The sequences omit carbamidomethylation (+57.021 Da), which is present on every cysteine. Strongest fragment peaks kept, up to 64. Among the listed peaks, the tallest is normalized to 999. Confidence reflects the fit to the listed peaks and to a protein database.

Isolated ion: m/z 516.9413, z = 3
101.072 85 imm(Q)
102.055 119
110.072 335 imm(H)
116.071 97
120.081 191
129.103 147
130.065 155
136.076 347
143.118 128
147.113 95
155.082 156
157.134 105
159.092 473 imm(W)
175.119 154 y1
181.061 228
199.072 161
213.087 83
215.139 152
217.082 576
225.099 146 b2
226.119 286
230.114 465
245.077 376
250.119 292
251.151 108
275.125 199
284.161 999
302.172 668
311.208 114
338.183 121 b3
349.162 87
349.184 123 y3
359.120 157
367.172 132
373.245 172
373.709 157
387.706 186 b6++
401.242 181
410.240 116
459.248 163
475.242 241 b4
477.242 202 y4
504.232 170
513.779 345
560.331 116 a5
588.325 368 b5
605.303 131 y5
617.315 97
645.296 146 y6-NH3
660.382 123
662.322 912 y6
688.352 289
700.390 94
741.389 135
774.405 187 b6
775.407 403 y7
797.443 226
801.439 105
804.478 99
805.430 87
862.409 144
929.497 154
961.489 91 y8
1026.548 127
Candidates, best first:
#1 SHLHLWIGQQSSR	near certain
Precursor mass error: +4.1 ppm
Matched intensity: 32%
Bonds covered: 10 of 12
Organism: Homo sapiens
Neutral mass: 1547.802 Da

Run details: The sample was obtained from Homo sapiens. The spectra were recorded with HCD fragmentation.